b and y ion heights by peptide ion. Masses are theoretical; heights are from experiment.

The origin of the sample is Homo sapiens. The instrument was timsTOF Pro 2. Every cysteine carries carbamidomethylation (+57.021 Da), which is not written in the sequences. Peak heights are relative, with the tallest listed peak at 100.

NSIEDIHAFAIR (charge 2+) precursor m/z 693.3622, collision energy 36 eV
288.20 30 y2
359.24 39 y3
444.21 46 b4
506.31 30 y4
559.24 77 b5
577.35 100 y5
714.40 29 y6
827.49 39 y7
942.52 58 y8
1071.56 25 y9
1098.52 38 b10

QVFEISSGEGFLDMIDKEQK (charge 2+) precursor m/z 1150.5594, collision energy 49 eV
532.31 100 y4
617.33 52 b5
977.46 13 b9
1006.49 26 y8
1119.57 14 y9
1266.64 27 y10

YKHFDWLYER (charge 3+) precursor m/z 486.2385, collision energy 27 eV
234.12 23 y3 2+
290.66 18 y4 2+
292.17 43 b2
304.16 48 y2
346.16 10 b5 2+
429.22 21 b3
439.20 10 b6 2+
467.22 83 y3
495.75 28 b7 2+
576.29 48 b4
580.31 100 y4
647.32 12 y9 2+
691.32 11 b5
766.39 52 y5
881.42 13 y6
1028.48 11 y7
1165.54 5 y8

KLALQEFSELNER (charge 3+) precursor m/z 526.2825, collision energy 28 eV
304.16 57 y2
313.22 50 b3
418.20 96 y3
426.31 82 b4
531.29 39 y4
554.37 73 b5
660.33 73 y5
683.41 44 b6
747.36 100 y6
830.48 34 b7
894.43 28 y7
1023.47 22 y8
1046.55 21 b9

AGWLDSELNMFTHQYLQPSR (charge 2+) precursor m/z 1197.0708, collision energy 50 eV
315.15 38 b3
359.20 39 y3
487.26 32 y4
600.35 78 y5
763.41 100 y6
872.41 28 b8
1129.57 47 y9
1264.57 18 b11
1521.73 44 y12
1634.81 82 y13

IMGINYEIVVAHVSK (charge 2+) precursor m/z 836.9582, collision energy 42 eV
245.13 90 b2
302.15 48 b3
333.21 100 y3
415.24 12 b4
470.27 56 y4
529.28 26 b5
541.31 58 y5
640.38 91 y6
692.34 44 b6
739.45 44 y7
821.39 30 b7
852.53 25 y8
934.47 10 b8
981.57 48 y9
1144.64 56 y10
1258.68 12 y11
1428.78 66 y13
1439.77 38 b13
1559.83 24 y14

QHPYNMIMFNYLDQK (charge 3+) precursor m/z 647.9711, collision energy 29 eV
390.20 100 y3
666.35 13 y5
771.32 22 b6
780.39 14 y6
884.41 29 b7
927.46 12 y7
1015.45 25 b8
1058.50 42 y8
1162.52 60 b9

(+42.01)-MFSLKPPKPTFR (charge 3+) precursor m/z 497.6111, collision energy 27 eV
260.65 100 y4 2+
322.19 29 y2
373.22 66 y6 2+
421.75 37 y7 2+
423.24 30 y3
485.80 73 y8 2+
520.29 82 y4
585.85 12 y10 2+
648.38 72 y5
659.39 63 y11 2+
745.44 25 y6
746.39 13 b6
842.49 72 y7

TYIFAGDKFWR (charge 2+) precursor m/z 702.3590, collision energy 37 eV
265.12 100 b2
361.20 25 y2
378.20 59 b3
508.27 32 y3
525.27 18 b4
636.36 45 y4
808.41 32 y6
879.45 23 y7
1026.52 44 y8
1139.60 47 y9

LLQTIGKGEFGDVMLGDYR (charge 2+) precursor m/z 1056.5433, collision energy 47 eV
338.18 60 y2
355.23 67 b3
453.21 66 y3
623.31 57 y5
754.36 76 y6
754.48 60 b7
853.42 16 y7
968.45 31 y8
1087.61 100 b10
1172.54 40 y10
1259.66 30 b12
1358.60 63 y12
1486.70 17 y13
1543.72 53 y14
1602.86 14 b15

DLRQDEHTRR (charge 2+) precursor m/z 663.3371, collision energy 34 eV
513.28 24 b4
569.33 11 y4
628.30 100 b5
698.37 29 y5
757.35 83 b6
813.40 33 y6
1151.56 66 b9

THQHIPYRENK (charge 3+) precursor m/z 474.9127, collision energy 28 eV
367.17 85 b3
403.71 30 y6 2+
504.23 100 b4
528.78 23 y8 2+
546.30 33 y4
581.79 28 b9 2+
592.81 41 y9 2+
617.32 17 b5
661.34 15 y10 2+
709.36 39 y5
806.42 72 y6
919.50 6 y7

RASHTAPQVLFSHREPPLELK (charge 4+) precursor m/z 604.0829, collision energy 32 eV
260.20 25 y2
312.66 74 b6 2+
315.18 91 b3
389.24 41 y3
425.22 29 b8 2+
452.24 91 b4
474.75 100 b9 2+
603.34 38 y10 2+
624.32 62 b6
676.87 52 y11 2+
696.43 43 y6
733.41 65 y12 2+
782.95 55 y13 2+
846.98 10 y14 2+
895.50 9 y15 2+
981.54 9 y17 2+
1013.04 38 b18 2+
1077.56 35 b19 2+
1118.63 41 y9
1205.66 9 y10